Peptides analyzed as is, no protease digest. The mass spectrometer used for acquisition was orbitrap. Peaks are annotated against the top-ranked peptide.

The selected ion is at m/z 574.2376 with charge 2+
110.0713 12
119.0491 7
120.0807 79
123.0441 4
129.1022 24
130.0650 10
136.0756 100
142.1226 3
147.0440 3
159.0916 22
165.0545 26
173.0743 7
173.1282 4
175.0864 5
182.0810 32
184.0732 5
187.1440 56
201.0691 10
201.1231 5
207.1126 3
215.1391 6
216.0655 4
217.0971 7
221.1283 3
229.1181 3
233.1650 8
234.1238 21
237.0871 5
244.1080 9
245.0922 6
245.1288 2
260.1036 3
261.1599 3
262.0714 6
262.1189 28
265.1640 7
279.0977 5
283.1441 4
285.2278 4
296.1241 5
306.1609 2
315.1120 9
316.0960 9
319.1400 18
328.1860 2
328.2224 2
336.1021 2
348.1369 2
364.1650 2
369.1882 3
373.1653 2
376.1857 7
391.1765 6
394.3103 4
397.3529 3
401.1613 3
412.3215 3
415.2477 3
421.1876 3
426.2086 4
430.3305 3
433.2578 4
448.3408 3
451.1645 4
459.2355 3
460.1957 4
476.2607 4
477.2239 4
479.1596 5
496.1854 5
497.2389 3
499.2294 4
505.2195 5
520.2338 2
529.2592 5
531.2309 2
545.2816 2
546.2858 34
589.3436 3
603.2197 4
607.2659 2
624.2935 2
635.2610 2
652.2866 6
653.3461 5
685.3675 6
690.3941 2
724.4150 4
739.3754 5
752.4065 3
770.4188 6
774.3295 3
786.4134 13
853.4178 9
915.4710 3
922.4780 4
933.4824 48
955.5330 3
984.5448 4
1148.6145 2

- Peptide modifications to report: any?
  Nope.

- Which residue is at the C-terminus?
  That is tyrosine (Y).

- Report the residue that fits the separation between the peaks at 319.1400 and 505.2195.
  Subtraction gives 186.0795, which matches the residue mass of tryptophan (W) (186.0793).

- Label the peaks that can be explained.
  182.0810 [y1+ +Y], 296.1241 [y2+ +N], 496.1854 [y4+ +PC], 262.1189 [b2+ +NF], 319.1400 [b3+ +G], 505.2195 [b4+ +W], 652.2866 [b5+ +F], 279.0977 [y2-NH3+], 479.1596 [y4-NH3+], 244.1080 [b2-H2O+], 245.0922 [b2-NH3+], 635.2610 [b5-NH3+], 234.1238 [a2+], 477.2239 [a4+], 624.2935 [a5+], 315.1120 [int(PCN)], 348.1369 [int(FPC)], 391.1765 [int(FGW)], 120.0807 [F immonium], 136.0756 [Y immonium], 159.0916 [W immonium]

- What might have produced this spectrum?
    NFGWFPCNY [99%]